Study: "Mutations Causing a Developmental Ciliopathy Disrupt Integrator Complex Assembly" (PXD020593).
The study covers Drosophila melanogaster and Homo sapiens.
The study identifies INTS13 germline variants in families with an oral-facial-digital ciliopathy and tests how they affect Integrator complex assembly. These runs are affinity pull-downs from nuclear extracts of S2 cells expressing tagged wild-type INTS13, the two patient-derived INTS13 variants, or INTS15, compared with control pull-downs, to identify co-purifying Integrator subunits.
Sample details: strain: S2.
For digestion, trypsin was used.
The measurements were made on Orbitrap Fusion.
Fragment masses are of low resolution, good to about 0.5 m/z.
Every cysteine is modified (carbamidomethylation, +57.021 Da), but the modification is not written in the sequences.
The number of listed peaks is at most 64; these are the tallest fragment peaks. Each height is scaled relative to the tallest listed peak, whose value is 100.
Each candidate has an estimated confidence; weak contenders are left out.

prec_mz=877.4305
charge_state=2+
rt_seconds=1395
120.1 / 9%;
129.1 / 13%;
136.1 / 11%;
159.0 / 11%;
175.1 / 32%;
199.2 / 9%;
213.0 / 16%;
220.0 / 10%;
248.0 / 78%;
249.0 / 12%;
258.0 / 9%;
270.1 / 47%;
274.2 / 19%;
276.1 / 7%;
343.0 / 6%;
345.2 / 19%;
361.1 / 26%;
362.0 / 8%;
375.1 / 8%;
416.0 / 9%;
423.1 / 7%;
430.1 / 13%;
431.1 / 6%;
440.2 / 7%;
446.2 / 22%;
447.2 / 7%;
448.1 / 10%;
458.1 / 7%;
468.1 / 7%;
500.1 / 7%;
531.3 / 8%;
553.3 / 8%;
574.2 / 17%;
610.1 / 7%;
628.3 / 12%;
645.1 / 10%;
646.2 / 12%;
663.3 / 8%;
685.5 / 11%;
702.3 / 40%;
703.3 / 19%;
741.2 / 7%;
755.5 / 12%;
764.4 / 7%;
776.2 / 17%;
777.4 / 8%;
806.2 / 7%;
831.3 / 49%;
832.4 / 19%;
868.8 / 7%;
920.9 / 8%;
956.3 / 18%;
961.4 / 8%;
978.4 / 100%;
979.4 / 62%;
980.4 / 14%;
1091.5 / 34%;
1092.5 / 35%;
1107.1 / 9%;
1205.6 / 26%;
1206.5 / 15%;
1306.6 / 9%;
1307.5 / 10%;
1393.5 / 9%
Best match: SCLSTNLFEQQTAVR (0.99)
Chemical formula: C73H120N22O26S
Explained intensity: 66%
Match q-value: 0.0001
Source protein: Integrator complex subunit 5 (omd, Q9VFS6)
Organism: Drosophila melanogaster
Marked peaks: 978.4 is y8 | 248.0 is b2 | 979.4 is y8 iso1 | 831.3 is y7 | 702.3 is y6 | 1091.5 is y9 | 175.1 is y1 | 1205.6 is y10 | 361.1 is b3 | 446.2 is y4 | 832.4 is y7 iso1 | 345.2 is y3 | 703.3 is y6 iso1 | 274.2 is y2 | 776.2 is b7 | 574.2 is y5 | 1206.5 is y10 iso1 | 430.1 is b4-18 | 646.2 is b6-17 | 448.1 is b4 | 645.1 is b6-18 | 220.0 is a2 | 120.1 is imm(F) | 1393.5 is y12 | 1306.6 is y11 | 777.4 is b7 iso1 | 663.3 is b6 | 961.4 is y8-17 | 362.0 is b3 iso1 | 447.2 is y4 iso1 | 343.0 is b3-18